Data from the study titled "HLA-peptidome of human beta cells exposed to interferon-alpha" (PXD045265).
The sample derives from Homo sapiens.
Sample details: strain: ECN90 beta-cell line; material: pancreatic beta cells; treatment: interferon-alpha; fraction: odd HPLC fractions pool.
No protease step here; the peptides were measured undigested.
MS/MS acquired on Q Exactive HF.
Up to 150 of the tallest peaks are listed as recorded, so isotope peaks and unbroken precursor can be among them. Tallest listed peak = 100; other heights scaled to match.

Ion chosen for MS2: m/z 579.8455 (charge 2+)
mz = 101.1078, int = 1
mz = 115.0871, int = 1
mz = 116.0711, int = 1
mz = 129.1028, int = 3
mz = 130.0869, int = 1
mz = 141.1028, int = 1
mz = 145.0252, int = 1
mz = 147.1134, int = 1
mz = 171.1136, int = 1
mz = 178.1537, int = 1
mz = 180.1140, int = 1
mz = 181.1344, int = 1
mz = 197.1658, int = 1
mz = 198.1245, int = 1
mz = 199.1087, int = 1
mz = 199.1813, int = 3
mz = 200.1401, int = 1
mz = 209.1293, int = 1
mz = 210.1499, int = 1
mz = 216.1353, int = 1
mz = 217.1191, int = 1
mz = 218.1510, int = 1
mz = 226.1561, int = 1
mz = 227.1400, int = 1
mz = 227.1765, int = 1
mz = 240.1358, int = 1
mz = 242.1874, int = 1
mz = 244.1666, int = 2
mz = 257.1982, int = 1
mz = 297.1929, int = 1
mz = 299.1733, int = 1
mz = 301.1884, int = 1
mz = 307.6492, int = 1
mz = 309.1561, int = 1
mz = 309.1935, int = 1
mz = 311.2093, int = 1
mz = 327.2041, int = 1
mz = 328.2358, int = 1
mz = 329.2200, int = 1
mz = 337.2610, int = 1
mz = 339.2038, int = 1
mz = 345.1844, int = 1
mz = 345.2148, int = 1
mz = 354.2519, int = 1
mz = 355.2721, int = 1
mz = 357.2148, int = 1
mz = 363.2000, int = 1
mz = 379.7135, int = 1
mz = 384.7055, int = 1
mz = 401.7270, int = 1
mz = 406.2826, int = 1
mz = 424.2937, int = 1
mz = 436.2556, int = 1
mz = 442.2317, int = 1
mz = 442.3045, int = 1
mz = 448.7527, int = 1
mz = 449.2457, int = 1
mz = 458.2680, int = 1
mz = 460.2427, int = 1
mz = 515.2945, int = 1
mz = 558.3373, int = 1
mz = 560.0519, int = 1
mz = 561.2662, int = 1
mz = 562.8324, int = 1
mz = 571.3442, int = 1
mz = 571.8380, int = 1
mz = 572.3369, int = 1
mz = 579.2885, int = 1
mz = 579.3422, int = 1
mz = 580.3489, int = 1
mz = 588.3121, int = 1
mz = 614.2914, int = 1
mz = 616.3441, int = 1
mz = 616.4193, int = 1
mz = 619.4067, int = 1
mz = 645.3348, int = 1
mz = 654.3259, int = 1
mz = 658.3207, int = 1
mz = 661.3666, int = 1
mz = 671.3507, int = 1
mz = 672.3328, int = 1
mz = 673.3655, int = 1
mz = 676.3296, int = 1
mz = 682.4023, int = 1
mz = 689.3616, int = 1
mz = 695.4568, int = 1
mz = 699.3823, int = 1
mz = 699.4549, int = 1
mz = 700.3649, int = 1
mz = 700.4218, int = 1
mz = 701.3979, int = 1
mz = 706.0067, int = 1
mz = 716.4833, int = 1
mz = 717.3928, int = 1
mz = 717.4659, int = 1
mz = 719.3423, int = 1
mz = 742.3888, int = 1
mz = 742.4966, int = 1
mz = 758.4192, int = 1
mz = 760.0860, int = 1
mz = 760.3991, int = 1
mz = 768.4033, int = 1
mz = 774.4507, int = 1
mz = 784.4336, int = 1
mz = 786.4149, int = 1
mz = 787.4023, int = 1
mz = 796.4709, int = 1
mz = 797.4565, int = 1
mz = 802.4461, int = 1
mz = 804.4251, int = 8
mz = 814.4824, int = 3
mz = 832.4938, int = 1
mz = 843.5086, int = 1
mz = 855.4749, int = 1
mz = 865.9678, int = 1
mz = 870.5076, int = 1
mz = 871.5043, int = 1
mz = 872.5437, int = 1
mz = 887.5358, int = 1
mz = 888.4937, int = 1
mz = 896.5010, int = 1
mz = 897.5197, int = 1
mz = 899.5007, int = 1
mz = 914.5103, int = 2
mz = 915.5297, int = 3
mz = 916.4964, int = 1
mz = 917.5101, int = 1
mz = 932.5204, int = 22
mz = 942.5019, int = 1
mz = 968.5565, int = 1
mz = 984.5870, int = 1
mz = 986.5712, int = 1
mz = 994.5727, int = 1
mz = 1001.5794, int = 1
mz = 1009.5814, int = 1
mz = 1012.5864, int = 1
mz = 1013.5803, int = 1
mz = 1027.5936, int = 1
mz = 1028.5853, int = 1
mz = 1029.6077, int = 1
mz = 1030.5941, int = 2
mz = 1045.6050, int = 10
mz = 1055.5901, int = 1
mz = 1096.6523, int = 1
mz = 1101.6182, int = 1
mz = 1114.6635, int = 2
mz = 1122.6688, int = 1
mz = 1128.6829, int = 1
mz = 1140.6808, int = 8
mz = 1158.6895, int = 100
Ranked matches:
#1 ILKSTRDTPK - 99%
Modified residues: none; Calculated mass: 1157.6768 Da; Share of listed intensity explained: 89%; Bond coverage: 9 of 9; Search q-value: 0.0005; Species: Homo sapiens; Neutral mass: 1157.676 Da
Annotation:
mz,ion
101.1078,immonium K
129.1028,y1-H2O
130.0869,y1-NH3
147.1134,y1
199.1813,a2
226.1561,y2-H2O
227.1400,y2-NH3
227.1765,b2
244.1666,y2
311.2093,internal-LKS-H2O
327.2041,y3-H2O
329.2200,internal-LKS
337.2610,b3-H2O
345.2148,y3
355.2721,b3
424.2937,b4-H2O
442.2317,y4-H2O
442.3045,b4
458.2680,b8(2+)
460.2427,y4
616.3441,y5
699.3823,y6-H2O
699.4549,b6
700.3649,y6-NH3
717.3928,y6
786.4149,y7-H2O
787.4023,y7-NH3
796.4709,b7-H2O
797.4565,b7-NH3
804.4251,y7
814.4824,b7
887.5358,a8
897.5197,b8-H2O
914.5103,y8-H2O
915.5297,b8
932.5204,y8
984.5870,a9
994.5727,b9-H2O
1012.5864,b9
1027.5936,y9-H2O
1045.6050,y9
1158.6895,parent